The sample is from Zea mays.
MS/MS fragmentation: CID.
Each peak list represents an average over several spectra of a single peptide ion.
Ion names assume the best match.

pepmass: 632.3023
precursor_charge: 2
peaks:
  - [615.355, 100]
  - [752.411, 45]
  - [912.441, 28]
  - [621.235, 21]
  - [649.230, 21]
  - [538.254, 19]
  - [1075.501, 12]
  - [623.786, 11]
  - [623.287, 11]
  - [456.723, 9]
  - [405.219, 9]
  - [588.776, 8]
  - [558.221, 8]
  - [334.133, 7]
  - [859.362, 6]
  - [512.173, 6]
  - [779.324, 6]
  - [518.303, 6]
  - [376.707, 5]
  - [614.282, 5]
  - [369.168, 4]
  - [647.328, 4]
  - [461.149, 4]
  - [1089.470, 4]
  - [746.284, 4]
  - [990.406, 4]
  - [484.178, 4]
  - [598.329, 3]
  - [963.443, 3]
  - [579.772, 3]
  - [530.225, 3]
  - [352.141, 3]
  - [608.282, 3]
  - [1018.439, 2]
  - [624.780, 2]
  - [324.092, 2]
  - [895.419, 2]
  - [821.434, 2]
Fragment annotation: 324.092: internal YC[+57.0215], 334.133: b3-18, 352.141: b3, 376.707: y6^2, 405.219: y3, 456.723: y7^2, 461.149: internal YC[+57.0215]H, 484.178: a4, 512.173: b4, 518.303: y4, 538.254: y8^2, 579.772: y9-18^2, 588.776: y9^2, 598.329: y5-17, 615.355: y5, 621.235: a5, 623.287: p-18^2, 623.786: p-18^2 M+1, 649.230: b5, 746.284: b6, 752.411: y6, 859.362: b7, 895.419: y7-17, 912.441: y7, 990.406: b8, 1075.501: y8, 1089.470: b9
Top candidate: STYC[+57.0215]HPIMVR (0.99)
Modified residues: carbamidomethylation on C4; Chemical formula: C54H86N16O15S2; Monoisotopic mass: 1262.5900 Da; Intensity explained: 90%; Cleavages seen: 9 of 9